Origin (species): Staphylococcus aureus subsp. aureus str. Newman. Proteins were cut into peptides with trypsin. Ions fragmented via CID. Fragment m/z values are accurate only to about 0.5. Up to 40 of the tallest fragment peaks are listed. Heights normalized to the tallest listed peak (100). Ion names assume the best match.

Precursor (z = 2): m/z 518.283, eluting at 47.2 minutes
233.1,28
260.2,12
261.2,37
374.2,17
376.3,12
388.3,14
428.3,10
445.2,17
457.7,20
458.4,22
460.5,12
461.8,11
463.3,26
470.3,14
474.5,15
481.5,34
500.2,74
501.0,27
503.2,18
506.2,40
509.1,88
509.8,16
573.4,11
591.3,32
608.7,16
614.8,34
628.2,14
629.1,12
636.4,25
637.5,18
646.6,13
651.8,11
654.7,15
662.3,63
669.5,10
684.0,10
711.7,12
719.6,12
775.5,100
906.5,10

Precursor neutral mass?
From (m/z − 1.00728) × 2 we get 1034.551 Da.

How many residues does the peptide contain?
A total of 10 residues.

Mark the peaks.
775.5 (y8), 509.1 (prec-18^2), 662.3 (y7), 261.2 (b2), 591.3 (y6), 233.1 (a2), 463.3 (y5), 445.2 (b4 or y5-18), 374.2 (b3), 388.3 (y8^2), 376.3 (y4), 573.4 (b5)

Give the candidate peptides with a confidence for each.
IFLAQSGGSR [99%]

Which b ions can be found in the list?
b2, b3 and b5.